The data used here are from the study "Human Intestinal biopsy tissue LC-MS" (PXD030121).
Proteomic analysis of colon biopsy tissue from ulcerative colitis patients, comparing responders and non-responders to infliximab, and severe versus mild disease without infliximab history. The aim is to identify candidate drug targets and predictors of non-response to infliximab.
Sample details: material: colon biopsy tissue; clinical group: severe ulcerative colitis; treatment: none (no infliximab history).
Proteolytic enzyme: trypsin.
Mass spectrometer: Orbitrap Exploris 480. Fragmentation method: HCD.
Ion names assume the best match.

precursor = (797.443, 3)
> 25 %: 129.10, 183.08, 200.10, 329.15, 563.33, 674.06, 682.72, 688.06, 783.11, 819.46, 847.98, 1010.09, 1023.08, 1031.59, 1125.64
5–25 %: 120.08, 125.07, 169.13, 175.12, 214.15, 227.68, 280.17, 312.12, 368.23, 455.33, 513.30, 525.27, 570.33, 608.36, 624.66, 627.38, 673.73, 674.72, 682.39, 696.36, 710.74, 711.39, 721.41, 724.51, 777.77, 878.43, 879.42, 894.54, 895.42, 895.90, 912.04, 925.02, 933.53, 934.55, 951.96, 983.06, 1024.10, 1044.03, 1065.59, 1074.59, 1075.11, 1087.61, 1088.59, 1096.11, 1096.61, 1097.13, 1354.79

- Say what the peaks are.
  y1 at 175.12, y6 at 724.51, y10 at 1125.64, y10(2+) at 563.33, y11(2+) at 627.38, y12 at 1354.79, y13(2+) at 721.41, y15(2+) at 819.46, y16(2+) at 847.98, y17(2+) at 933.53, y18(2+) at 983.06, y19(2+) at 1031.59, y19(3+) at 688.06, y20(2+) at 1096.11, b2 at 200.10, b3 at 329.15, b5 at 525.27, b6 at 696.36, y17-NH3(2+) at 925.02, y19-NH3(2+) at 1023.08, y20-NH3(2+) at 1087.61, b2-NH3 at 183.08, b3-NH3 at 312.12, int PVK(+43.01) at 368.23, int PVSTK at 513.30, y20(2+) 13C at 1096.61

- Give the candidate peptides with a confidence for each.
  AQEPVK(+43.01)GPVSTKPGSC(+57.02)PIILIR
Confidence: fairly high
Close rivals: none in contention